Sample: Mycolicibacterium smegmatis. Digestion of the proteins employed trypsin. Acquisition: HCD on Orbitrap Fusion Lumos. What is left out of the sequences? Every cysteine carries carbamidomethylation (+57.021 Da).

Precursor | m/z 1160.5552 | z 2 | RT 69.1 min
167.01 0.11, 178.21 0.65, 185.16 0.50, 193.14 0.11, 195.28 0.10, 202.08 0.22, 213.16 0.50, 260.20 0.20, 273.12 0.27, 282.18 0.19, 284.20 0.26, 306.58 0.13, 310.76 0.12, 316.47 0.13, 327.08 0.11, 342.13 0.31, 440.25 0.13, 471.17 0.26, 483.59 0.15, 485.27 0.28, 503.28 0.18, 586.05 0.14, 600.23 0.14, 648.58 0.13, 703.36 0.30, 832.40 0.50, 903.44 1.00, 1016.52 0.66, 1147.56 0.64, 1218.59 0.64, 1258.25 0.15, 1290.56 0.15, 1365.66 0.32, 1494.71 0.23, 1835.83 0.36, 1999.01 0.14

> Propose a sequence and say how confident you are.
LVANSPDEEFAMLAEAENELK
Certainty: 99%

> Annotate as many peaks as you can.
y2 at 260.20; y4 at 503.28; y6 at 703.36; y7 at 832.40; y8 at 903.44; y9 at 1016.52; y10 at 1147.56; y11 at 1218.59; y12 at 1365.66; y13 at 1494.71; y16 at 1835.83; b2 at 213.16; b3 at 284.20; b5 at 485.27; a2 at 185.16; int. NS at 202.08; int. ANS at 273.12; int. PDE at 342.13; int. PDEE at 471.17

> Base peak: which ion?
The ion observed at m/z 903.44 is y8. It represents the last 8 residues (AEAENELK), charge 1+.

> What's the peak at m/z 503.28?
That's y4 at m/z 503.28, in other words the last 4 residues (NELK), charge 1+.

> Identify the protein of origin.
Ethanolamine permease (MSMEI_1514, I7FYE4), residues 498 to 518; the same sequence is also encoded elsewhere (other genes: 1).

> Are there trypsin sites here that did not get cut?
No, none.